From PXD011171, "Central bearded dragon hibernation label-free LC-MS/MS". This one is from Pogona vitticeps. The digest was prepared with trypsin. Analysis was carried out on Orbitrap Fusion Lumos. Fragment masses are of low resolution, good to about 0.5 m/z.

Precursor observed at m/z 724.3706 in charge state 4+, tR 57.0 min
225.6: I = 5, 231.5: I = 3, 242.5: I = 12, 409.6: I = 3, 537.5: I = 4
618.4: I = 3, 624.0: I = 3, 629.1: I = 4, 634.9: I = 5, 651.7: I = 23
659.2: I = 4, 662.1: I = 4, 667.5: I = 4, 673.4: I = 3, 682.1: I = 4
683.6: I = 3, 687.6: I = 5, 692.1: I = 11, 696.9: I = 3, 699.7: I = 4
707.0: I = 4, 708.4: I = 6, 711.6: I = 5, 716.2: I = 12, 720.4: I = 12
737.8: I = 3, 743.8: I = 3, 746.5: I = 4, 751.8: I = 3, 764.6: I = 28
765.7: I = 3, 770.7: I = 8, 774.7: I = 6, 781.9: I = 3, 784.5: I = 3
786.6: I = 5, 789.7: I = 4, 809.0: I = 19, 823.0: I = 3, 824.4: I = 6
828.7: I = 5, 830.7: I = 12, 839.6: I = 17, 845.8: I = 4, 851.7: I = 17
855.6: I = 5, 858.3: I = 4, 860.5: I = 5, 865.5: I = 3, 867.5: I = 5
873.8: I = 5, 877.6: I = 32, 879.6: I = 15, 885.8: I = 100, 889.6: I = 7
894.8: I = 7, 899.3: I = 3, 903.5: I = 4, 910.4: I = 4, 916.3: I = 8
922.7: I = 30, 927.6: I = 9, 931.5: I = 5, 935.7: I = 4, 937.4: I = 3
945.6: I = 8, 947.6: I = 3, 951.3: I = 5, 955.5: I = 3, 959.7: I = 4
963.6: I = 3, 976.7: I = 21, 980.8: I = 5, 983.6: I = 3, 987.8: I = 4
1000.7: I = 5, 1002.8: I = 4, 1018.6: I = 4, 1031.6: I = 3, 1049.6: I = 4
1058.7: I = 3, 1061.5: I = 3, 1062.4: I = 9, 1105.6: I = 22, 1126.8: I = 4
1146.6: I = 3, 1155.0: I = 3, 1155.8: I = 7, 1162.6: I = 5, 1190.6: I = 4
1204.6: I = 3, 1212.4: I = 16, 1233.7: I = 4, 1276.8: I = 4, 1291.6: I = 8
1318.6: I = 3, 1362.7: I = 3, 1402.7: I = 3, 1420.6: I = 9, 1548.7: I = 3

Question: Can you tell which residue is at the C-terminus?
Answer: Arginine, symbol R.

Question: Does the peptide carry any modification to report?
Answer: The answer is no.

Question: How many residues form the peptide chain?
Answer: 24 residues long.

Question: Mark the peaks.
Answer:
| m/z | ion |
|---|---|
| 537.5 | y4 |
| 651.7 | y5 |
| 764.6 | y6 |
| 877.6 | y7 |
| 976.7 | y8 |
| 1105.6 | y9 |
| 1233.7 | y10 |
| 1362.7 | y11 |
| 980.8 | y16++ |
| 1062.4 | y17++ |
| 1126.8 | y18++ |
| 770.7 | y19+++ |
| 1212.4 | y20++ |
| 1276.8 | y21++ |
| 851.7 | y21+++ |
| 242.5 | b2 |
| 1162.6 | b10 |
| 765.7 | y6 M+1 |

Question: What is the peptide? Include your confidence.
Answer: LQTENGEYARQLEEKEVLINQFSR
Conf.: very strong
Alternative assignments: none